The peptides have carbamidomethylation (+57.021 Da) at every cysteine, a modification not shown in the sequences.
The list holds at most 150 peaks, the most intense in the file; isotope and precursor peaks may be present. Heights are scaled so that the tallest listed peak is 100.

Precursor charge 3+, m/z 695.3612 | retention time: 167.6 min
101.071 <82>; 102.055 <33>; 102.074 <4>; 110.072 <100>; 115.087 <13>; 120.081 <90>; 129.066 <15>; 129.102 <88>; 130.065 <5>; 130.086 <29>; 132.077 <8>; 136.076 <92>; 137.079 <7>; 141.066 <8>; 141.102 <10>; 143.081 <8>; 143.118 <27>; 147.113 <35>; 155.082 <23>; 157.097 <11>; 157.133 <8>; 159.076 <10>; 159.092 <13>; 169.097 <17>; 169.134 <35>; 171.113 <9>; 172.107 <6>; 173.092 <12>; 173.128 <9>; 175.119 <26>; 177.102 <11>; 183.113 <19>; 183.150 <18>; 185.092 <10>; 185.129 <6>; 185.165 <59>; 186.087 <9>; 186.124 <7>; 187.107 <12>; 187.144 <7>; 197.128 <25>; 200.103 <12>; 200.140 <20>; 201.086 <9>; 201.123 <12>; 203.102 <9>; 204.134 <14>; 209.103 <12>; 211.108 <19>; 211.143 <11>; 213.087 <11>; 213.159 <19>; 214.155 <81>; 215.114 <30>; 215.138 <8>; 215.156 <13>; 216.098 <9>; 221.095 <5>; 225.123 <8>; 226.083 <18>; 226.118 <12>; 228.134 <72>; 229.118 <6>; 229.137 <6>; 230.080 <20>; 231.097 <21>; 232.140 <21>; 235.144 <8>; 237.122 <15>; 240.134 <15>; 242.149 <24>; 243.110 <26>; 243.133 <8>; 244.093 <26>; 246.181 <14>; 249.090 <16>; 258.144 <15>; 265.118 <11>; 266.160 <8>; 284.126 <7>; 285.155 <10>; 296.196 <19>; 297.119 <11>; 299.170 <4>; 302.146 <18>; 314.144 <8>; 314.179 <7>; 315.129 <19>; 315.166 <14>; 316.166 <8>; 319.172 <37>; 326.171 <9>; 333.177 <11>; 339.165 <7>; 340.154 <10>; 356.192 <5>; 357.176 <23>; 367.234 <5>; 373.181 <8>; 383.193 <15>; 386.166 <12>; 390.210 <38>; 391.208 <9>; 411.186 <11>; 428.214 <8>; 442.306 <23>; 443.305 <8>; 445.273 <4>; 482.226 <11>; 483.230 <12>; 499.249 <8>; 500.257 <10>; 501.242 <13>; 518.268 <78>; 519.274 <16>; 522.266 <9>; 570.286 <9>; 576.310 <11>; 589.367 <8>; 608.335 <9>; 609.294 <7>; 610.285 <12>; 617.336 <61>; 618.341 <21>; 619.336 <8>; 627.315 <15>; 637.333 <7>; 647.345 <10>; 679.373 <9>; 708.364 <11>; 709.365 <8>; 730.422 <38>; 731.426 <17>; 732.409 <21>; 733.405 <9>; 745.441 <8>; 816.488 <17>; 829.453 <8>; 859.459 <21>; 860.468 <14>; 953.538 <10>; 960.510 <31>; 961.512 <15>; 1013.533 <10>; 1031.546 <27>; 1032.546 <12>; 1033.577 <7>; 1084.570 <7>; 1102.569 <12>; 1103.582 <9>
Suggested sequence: LNEAAAGLNQAATELVQASRG (99%)
Mods: none | Molecular formula: C86H146N28O32 | Mass error: -1.9 ppm | Intensity explained: 37% | Cleavages seen: 15 of 20 | Protein match: Talin-1 (TLN1, Q9Y490) | Measured neutral mass: 2083.062 Da
Annotated peaks:
101.071,imm(Q)
102.055,imm(E)
102.074,imm(Q) 13C
200.103,internal AAG
200.140,a2
211.108,b2-NH3
215.114,y2-NH3
228.134,b2
229.137,b2 13C
232.140,y2
242.149,internal AGL
285.155,internal GLN
297.119,internal NEA-H2O
299.170,internal VQA
302.146,y3-NH3
314.144,internal NQA
315.129,internal NEA
319.172,y3
339.165,b3-H2O
340.154,b3-NH3
356.192,internal LNQ
357.176,b3
373.181,y4-NH3
386.166,internal NEAA
390.210,y4
411.186,b4-NH3
428.214,b4
482.226,b5-NH3
499.249,b5
500.257,y5-H2O
501.242,y5-NH3
518.268,y5
519.274,y5 13C
570.286,b6
609.294,b7-H2O
610.285,b7-NH3
617.336,y6
618.341,y6 13C
627.315,b7
730.422,y7
731.426,y7 13C
859.459,y8
860.468,y8 13C
960.510,y9
961.512,y9 13C
1013.533,y10-H2O
1031.546,y10
1032.546,y10 13C
1084.570,y11-H2O

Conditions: The sample derives from Homo sapiens. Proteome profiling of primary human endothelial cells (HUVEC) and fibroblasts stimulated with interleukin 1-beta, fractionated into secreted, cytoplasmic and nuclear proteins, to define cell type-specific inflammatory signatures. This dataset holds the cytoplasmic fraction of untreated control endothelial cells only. Cells fractionated into secreted, cytoplasmic and nuclear proteins; cytoplasmic proteins digested for data-dependent bottom-up LC-MS/MS on a Q Exactive Orbitrap; MaxQuant label-free quantification. Sample conditions: strain: HUVEC (primary human umbilical vein endothelial cells); material: endothelial cells; extract: cytoplasmic protein fraction; treatment: untreated control; method: Q Exactive, data-dependent acquisition, label-free. Which fragmentation method? HCD.